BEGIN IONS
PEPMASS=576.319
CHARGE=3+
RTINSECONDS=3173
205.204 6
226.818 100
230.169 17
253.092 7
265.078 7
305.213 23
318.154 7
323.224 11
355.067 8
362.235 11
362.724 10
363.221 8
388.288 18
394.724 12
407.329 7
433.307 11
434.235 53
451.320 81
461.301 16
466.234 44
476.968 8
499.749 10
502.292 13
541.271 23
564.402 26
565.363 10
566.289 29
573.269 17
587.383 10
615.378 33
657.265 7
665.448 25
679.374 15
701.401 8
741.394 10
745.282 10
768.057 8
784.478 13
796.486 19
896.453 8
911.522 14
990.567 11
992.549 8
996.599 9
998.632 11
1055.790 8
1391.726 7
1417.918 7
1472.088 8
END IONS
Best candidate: [TMTpro]-M[Oxidation]NLHDMTIK[TMTpro] [near certain, 99%]
Molecular formula: C62[13C]14H129N15[15N]4O21S2
Share of listed intensity explained: 42%
Backbone bonds with an ion: 7 of 8
Protein: Putative ferrous iron transport protein A (feoA, Q6MLY7)
Protein positions: 1-9
Assigned peaks: y1 (451.320), b5 2+ (466.234), b3-CH4SO (615.378), b2 (566.289), y2 (564.402), y3 (665.448), tag ion (305.213), y4 (796.486), b7-H2O 2+ (573.269), b3 (679.374), y5 (911.522), b2-CH4SO (502.292), y1-H2O (433.307)

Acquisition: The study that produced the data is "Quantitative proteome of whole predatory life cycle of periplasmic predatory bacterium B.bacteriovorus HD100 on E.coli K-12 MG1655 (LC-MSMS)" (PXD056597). organism=Bdellovibrio bacteriovorus HD100. Sample conditions: strain: HD100 and K-12 MG1655; material: cell pellet; genotype: wild type; medium: Ca/HEPES buffer. Proteins were cut into peptides with trypsin. What were the spectra measured on? Orbitrap Fusion Lumos.